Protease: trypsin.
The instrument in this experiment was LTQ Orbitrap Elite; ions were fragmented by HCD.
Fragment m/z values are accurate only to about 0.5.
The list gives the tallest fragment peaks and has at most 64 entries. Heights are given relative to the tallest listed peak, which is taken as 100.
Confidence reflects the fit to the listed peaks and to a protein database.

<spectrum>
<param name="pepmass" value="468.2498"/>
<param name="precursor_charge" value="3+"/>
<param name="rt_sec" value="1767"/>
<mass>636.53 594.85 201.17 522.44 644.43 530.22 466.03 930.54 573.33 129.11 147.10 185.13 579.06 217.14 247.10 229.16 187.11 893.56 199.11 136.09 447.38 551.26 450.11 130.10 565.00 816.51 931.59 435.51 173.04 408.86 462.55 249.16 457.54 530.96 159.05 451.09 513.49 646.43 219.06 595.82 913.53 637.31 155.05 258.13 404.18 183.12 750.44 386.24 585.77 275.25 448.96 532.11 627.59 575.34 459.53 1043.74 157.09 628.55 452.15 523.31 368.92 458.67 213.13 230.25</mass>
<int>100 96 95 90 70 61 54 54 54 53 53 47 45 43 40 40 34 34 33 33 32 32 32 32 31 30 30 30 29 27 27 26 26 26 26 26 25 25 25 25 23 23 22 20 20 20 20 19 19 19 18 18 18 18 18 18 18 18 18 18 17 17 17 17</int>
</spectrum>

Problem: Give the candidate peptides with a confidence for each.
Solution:
1. MDLLNGLNKEQK, secure

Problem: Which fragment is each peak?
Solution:
y1-H2O	129.11
y1	147.10
a2	219.06
b2	247.10
y2-NH3	258.13
y2	275.25
y3-H2O or y10 3+	386.24
y3	404.18
y7 2+	408.86
parent-H2O 3+	462.55
y8 2+	466.03
y9-H2O 2+	513.49
y9 2+	522.44
b10 2+	565.00
y10 2+	579.06
y11 2+	636.53
b6	644.43
y5	646.43
y7	816.51
y8	930.54
y8 isotope	931.59
y9	1043.74

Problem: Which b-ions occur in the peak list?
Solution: b2, b6 and b10.

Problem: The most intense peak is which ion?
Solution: m/z 636.53: y11 2+, the last 11 residues (DLLNGLNKEQK), charge 2+.

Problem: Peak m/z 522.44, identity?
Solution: m/z 522.44 represents y9 2+, namely the last 9 residues (LNGLNKEQK), charge 2+.